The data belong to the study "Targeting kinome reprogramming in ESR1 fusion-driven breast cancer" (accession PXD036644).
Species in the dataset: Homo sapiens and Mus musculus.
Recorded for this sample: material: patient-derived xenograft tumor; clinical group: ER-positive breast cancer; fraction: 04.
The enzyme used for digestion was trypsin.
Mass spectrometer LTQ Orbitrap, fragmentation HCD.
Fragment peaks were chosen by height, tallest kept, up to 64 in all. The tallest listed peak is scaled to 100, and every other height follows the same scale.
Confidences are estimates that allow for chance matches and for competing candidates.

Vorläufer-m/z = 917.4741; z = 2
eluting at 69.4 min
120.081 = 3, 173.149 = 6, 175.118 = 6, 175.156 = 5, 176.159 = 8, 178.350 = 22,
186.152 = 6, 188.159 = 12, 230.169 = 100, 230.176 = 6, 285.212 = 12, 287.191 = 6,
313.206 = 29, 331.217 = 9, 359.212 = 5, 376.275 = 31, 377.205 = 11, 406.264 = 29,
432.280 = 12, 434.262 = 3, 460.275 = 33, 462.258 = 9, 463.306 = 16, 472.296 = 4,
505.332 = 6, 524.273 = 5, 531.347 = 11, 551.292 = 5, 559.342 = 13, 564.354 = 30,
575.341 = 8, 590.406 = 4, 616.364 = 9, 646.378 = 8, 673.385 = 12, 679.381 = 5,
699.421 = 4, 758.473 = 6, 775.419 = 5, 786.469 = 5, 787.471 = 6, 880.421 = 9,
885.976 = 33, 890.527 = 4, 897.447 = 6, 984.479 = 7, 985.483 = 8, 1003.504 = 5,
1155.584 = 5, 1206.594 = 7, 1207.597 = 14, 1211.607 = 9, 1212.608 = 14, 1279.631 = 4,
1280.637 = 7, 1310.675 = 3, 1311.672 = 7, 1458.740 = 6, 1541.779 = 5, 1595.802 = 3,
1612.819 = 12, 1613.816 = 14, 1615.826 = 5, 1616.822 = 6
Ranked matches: {"(tmt)-M(ox)FVGGLSW(diox)DTSK(tmt)": "strong"}
Monoisotopic mass: 1832.9384 Da; Mass error: -2.6 ppm; Backbone bonds with an ion: 9 of 11; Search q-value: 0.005; Residues the ladder does not order: G4-L6
Matched peaks:
mz,ion
376.28,y1
463.31,y2
564.35,y3
679.38,y4
897.45,y5
984.48,y6
1211.61,y9
1310.68,y10
377.21,b1
524.27,b2
880.42,y5-NH3
460.28,b2-CH4SO
559.34,b3-CH4SO
616.36,b4-CH4SO
673.39,b5-CH4SO
786.47,b6-CH4SO
1206.59,b9-CH4SO
120.08,imm. F
230.17,whole tag
985.48,y6 isotope